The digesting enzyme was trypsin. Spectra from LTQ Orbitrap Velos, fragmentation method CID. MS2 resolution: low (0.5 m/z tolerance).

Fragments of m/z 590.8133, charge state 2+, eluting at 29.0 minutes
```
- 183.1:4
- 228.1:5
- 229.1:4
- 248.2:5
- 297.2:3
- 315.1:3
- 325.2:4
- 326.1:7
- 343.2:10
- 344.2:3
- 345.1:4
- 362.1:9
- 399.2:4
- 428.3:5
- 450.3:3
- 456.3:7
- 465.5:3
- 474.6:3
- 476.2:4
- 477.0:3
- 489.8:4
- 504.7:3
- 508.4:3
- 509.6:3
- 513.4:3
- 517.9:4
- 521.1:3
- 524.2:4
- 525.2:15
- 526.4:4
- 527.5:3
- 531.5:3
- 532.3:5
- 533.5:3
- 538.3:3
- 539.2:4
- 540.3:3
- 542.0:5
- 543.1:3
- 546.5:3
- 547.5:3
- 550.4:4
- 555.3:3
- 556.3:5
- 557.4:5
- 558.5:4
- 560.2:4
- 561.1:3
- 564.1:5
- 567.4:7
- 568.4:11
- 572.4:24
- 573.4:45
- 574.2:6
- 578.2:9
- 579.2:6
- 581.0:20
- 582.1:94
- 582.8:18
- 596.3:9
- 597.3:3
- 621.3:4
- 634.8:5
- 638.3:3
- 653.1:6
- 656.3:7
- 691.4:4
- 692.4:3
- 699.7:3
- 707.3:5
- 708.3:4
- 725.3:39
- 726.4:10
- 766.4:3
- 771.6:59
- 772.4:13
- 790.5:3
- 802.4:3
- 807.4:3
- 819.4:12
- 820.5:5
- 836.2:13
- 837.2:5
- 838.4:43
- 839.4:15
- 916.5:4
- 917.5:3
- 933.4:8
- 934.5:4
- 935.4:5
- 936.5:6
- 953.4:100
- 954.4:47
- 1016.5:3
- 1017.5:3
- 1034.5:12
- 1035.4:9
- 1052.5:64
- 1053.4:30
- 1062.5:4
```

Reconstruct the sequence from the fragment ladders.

The precursor ion at m/z 590.8133 carries charge 2+, so its neutral mass is 1179.612 Da.

y series read C-terminus first; origin at water plus a proton (19.018):
y2 248.2: +229.2 = tentatively D + N, or K/Q + T, order unknown
y3 362.1: +113.9 = N
y4 525.2: +163.1 = Y
y5 596.3: +71.1 = A
y6 725.3: +129.0 = E
y7 838.4: +113.1 = L/I
y8 953.4: +115.0 = D
y9 1052.5: +99.1 = V
Beyond the last y ion, up to the whole peptide (MH+): 128.1 = K/Q

b series, N-terminal end first, starting from the mass of a proton (1.007):
b2 228.1: +227.1 = tentatively A + R, or K/Q + V, or L/I + N, order unknown
b3 343.2: +115.1 = D
b4 456.3: +113.1 = L/I
b6 656.3: +200.0 = tentatively A + E, or C + P, or L/I + S, or T + V, order unknown
b7 819.4: +163.1 = Y
b8 933.4: +114.0 = N
b9 1034.5: +101.1 = T
Last b -> MH+ - H2O (whole peptide): 128.1 = K/Q

With a calculated mass of 1179.614 Da, KVDLEAYNTK is the matched peptide. The ladders do not distinguish L from I or K from Q.

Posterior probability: 0.99
Peaks accounted for: 228.1 is b2, 248.2 is y2, 315.1 is a3, 325.2 is b3-H2O, 326.1 is b3-NH3, 343.2 is b3, 345.1 is y3-NH3, 362.1 is y3, 428.3 is a4, 456.3 is b4, 525.2 is y4, 526.4 is y4 M+1, 578.2 is y5-H2O, 582.1 is p-H2O^2, 596.3 is y5, 597.3 is y5 M+1, 638.3 is b6-H2O, 656.3 is b6, 707.3 is y6-H2O, 725.3 is y6, 726.4 is y6 M+1, 802.4 is b7-NH3, 819.4 is b7, 820.5 is b7 M+1, 838.4 is y7, 839.4 is y7 M+1, 933.4 is b8, 934.5 is b8 M+1, 935.4 is y8-H2O, 953.4 is y8, 954.4 is y8 M+1, 1016.5 is b9-H2O, 1017.5 is b9-NH3, 1034.5 is b9, 1052.5 is y9, 1053.4 is y9 M+1